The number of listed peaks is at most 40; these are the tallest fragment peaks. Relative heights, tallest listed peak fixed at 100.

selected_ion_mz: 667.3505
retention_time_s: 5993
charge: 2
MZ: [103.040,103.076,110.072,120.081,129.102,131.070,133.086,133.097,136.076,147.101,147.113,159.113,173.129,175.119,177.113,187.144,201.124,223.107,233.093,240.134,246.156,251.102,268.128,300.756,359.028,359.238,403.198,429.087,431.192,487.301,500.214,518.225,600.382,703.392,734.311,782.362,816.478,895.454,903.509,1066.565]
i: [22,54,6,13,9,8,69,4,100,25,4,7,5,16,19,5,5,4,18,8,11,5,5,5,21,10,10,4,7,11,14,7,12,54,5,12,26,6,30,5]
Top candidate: [Gln->pyro-Glu]-QGVYSICLQLAR (firm)
Mods: cyclisation to pyroglutamate on the N-terminus; Monoisotopic mass: 1332.6860 Da; Error: +0.3 ppm; Explained intensity: 52%; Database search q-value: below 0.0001; Protein match: Ubiquitin carboxyl-terminal hydrolase 24 (USP24, Q9UPU5); Residues: 1233-1244; Taxon: Homo sapiens; Neutral mass: 1332.686 Da
Peak labels: Y immonium (136.076) | internal SI-CO (173.129) | y1+ (175.119) | internal SI (201.124) | a3+ (240.134) | y2+ (246.156) | b3-NH3+ (251.102) | b3+ (268.128) | y3+ (359.238) | a4+ (403.198) | b4+ (431.192) | y4+ (487.301) | b5-H2O+ (500.214) | b5+ (518.225) | y5+ (600.382) | y6+ (703.392) | b7+ (734.311) | y7+ (816.478) | y8+ (903.509) | y9+ (1066.565)

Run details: Sample organism: Homo sapiens. Protein cleavage by trypsin. Fragmentation by HCD; spectra measured on Q Exactive HF-X.